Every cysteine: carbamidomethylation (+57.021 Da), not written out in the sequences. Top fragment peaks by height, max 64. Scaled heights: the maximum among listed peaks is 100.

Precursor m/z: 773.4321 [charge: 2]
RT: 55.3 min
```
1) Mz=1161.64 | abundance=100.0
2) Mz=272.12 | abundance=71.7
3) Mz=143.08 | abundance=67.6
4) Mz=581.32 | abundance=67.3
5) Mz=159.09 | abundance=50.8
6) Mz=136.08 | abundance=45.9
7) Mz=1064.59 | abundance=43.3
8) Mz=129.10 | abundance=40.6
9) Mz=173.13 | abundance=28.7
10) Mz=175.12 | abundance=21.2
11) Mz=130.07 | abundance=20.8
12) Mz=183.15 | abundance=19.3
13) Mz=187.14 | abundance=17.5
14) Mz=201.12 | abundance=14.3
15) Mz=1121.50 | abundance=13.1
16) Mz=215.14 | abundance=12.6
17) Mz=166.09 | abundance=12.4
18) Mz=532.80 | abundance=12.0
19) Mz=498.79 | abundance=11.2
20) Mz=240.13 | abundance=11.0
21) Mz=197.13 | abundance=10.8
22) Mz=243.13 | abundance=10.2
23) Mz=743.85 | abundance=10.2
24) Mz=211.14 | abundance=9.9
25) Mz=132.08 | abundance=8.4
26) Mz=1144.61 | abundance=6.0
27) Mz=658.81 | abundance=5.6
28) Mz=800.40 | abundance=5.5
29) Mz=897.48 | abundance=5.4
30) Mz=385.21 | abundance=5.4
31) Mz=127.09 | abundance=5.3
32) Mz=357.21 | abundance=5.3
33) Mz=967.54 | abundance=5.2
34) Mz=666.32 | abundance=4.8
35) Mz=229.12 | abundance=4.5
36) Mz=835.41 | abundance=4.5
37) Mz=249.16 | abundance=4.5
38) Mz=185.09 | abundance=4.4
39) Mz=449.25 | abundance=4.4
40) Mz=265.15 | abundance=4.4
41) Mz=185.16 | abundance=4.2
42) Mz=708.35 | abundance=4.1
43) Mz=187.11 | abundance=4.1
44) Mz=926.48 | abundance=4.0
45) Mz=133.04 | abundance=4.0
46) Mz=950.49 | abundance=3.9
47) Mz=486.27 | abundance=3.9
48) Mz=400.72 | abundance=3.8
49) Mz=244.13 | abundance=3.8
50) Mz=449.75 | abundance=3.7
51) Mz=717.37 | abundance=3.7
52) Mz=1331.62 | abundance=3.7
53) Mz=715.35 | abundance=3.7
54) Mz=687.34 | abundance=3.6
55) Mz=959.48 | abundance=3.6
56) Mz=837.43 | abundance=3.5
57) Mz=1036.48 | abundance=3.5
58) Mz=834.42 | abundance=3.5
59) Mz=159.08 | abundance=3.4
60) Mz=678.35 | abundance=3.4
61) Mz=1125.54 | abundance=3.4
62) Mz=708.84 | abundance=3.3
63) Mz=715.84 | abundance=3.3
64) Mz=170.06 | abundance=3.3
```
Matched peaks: y_1 = 166.09, y_2 = 265.15, y_8 = 967.54, y_9 = 1064.59, y_9 2+ = 532.80, y_10 = 1161.64, y_10 2+ = 581.32, b_2 = 143.08, b_3 = 272.12, b_4 = 385.21, y_10-NH3 = 1144.61, a_3 = 244.13, a_4 = 357.21, int. LP-CO = 183.15, int. LP = 211.14, int. EL-CO = 215.14, int. EL = 243.13, imm. Y = 136.08
Hits:
- AAELPPGNYRLVVF	99%
Chemical formula: C73H112N18O19; Calculated mass: 1544.8351 Da; Source protein: Beta-crystallin B1 (CRYBB1, P53674); Location: 51-64; Termini: one end was not made by the enzyme; Residues whose order the peaks leave open: G7-V12

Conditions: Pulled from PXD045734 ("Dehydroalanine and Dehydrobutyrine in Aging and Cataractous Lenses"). The specimen is from Homo sapiens. Recorded for this sample: material: lens fiber cells; extract: urea-insoluble fraction; lens region: outer nucleus. Enzyme: trypsin. Mass spectrometer: Q Exactive. Fragmentation method: HCD.